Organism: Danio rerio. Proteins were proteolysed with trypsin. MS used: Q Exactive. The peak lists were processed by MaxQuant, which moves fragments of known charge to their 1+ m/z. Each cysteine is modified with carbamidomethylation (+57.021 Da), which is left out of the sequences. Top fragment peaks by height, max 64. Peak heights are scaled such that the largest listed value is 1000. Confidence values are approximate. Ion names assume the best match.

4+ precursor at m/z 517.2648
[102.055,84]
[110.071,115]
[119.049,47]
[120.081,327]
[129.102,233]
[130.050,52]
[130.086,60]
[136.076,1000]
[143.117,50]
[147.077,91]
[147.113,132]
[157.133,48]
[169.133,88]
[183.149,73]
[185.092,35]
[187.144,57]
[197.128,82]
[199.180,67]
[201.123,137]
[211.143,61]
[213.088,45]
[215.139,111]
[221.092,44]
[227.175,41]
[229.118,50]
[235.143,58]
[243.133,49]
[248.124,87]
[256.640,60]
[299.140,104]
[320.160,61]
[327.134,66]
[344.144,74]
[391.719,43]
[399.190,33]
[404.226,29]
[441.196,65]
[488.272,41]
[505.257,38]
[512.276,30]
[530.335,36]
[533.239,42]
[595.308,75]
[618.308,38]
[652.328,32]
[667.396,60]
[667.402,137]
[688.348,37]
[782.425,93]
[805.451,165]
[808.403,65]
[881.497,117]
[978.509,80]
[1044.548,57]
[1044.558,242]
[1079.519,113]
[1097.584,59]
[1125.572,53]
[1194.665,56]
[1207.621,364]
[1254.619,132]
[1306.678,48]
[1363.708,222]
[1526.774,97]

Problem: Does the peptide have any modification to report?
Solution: Negative.

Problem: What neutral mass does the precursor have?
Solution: Evaluating 4 × (m/z − 1.00728) gives 2065.030 Da.

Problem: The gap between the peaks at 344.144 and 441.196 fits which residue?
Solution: That is a gap of 97.052, so it matches proline (P) (residue mass 97.053).

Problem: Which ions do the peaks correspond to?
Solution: 147.113 = y1, 530.335 = y4, 667.402 = y5, 782.425 = y6, 391.719 = y6^2, 881.497 = y7, 1044.558 = y8, 1207.621 = y9, 1306.678 = y10, 1363.708 = y11, 1526.774 = y12, 229.118 = b2, 344.144 = b3, 441.196 = b4, 129.102 = y1-18, 130.086 = y1-17, 595.308 = y9-18^2, 201.123 = a2, 169.133 = internal-PV-28, 185.092 = internal-DP-28, 197.128 = internal-PV, 213.088 = internal-DP, 221.092 = internal-YG, 299.140 = internal-YY-28, 320.160 = internal-VYG, 327.134 = internal-YY, 110.071 = imm(H), 136.076 = imm(Y)

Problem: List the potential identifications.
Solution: IDDPVYGVYYVDHINRK
Confidence in the match: confident, 99%
Alternative assignments: -

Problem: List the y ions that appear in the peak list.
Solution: y1, y4, y5, y6, y7, y8, y9, y10, y11 and y12.

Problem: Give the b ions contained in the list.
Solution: b2, b3 and b4.

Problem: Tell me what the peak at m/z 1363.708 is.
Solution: The peak at m/z 1363.708 is the ion y11, which here means the last 11 residues (GVYYVDHINRK), charge 1+.